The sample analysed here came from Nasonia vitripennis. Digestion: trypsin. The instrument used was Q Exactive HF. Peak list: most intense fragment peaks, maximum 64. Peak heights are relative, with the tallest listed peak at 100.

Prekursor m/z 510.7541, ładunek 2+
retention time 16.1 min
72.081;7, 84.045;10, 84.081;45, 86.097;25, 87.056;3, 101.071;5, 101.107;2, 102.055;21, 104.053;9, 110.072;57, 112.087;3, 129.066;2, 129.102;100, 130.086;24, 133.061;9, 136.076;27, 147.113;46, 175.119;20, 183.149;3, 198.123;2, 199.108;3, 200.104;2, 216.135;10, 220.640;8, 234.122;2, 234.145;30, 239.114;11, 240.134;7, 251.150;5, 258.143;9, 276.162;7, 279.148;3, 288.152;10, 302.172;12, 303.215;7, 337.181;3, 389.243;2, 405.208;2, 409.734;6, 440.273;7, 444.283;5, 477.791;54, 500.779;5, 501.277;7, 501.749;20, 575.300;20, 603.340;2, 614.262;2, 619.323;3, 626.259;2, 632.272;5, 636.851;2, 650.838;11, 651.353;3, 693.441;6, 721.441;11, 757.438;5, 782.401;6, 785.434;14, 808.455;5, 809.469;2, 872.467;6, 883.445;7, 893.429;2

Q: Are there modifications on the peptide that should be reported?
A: None.

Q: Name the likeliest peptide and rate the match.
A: HTYTEIEK 99%

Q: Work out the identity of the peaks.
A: y1-18 (129.10), immonium H (110.07), y1 (147.11), immonium K-17 (84.08), immonium Y (136.08), immonium L/I (86.10), y1-17 (130.09), immonium E (102.06), precursor-18^2 (501.75), b2 (239.11), immonium E-18 (84.05), y2-18 (258.14), y7 (883.45), y6 (782.40), b5 (632.27), y5 (619.32), b5-18 (614.26), y3 (389.24), immonium K (101.11)

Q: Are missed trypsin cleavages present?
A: Missed cleavages: none.